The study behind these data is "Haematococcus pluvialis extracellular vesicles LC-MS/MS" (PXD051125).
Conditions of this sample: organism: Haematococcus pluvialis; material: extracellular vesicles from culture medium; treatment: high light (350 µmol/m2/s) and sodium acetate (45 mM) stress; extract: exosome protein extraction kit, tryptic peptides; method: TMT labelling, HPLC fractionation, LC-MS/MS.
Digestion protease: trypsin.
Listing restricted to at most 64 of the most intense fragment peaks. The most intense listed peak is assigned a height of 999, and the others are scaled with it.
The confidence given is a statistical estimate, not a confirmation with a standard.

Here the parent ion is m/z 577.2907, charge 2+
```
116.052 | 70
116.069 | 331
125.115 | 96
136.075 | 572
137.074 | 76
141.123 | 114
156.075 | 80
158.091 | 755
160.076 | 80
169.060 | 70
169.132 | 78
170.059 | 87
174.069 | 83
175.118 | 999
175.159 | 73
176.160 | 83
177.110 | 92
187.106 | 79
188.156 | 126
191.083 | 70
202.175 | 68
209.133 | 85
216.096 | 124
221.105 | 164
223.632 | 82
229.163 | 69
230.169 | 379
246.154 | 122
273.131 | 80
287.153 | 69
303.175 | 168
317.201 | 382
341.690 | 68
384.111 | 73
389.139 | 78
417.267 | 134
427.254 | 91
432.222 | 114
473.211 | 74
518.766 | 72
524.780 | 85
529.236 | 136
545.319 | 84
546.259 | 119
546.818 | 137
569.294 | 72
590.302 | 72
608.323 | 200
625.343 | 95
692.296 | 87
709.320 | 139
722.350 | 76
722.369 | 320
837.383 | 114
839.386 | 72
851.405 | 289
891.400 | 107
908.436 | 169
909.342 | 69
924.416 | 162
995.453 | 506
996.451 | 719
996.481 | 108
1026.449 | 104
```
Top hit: [TMT6plex]-SQYNEGAR - 0.99
Modified residues: a TMT 6/10/11-plex tag on the N-terminus | Elemental formula: C45[13C]4H77N14[15N]O17 | Calculated monoisotopic mass: 1152.5726 Da | Error: -5.0 ppm | Share of listed intensity explained: 52% | Bonds covered: 7 of 7 | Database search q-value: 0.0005 | Observed mass: 1152.567 Da | Stretches of unproven order: none
Fragment annotation:
136.08 → imm Y
158.09 → y1-17
175.12 → y1
230.17 → tag ion
246.15 → y2
303.18 → y3
317.20 → b1
417.27 → a2
427.25 → b2-18
432.22 → y4
529.24 → y5-17
546.26 → y5
590.30 → b3-18
608.32 → b3
692.30 → y6-17
709.32 → y6
722.37 → b4
837.38 → y7
851.41 → b5
891.40 → b6-17
908.44 → b6